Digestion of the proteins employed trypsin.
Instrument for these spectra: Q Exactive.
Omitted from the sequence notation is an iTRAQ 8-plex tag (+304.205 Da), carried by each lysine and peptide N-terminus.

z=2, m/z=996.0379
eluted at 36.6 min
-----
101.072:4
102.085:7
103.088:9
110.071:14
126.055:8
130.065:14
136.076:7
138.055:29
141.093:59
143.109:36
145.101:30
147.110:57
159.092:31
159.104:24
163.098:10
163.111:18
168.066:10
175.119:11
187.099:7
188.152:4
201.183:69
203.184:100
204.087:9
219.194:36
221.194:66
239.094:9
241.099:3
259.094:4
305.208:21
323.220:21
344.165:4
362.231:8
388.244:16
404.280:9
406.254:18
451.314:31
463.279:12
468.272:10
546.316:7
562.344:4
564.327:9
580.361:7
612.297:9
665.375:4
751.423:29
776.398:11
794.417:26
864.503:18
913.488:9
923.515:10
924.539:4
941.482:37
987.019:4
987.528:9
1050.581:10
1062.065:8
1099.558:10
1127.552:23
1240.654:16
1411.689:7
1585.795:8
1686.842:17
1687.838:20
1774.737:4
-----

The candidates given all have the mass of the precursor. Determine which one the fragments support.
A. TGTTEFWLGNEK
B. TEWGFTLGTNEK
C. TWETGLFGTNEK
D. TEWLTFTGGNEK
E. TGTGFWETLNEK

A = TGTTEFWLGNEK. The matched b and y ions number 15 for A, 5 for B, 5 for C, 7 for D and 7 for E.

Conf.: 0.99
Assignments: 941.482 is b6, 451.314 is y1, 159.092 is W immonium, 751.423 is y4, 794.417 is b5, 1127.552 is b7, 305.208 is cleaved tag, 864.503 is y5, 406.254 is b1, 1240.654 is b8, 463.279 is b2, 776.398 is b5-H2O, 1050.581 is y6, 1099.558 is a7, 913.488 is a6, 564.327 is b3, 987.528 is prec-NH3²⁺, 1585.795 is y11, 580.361 is y2, 546.316 is b3-H2O, 1411.689 is b10, 987.019 is prec-H2O²⁺, 665.375 is b4, 562.344 is y2-H2O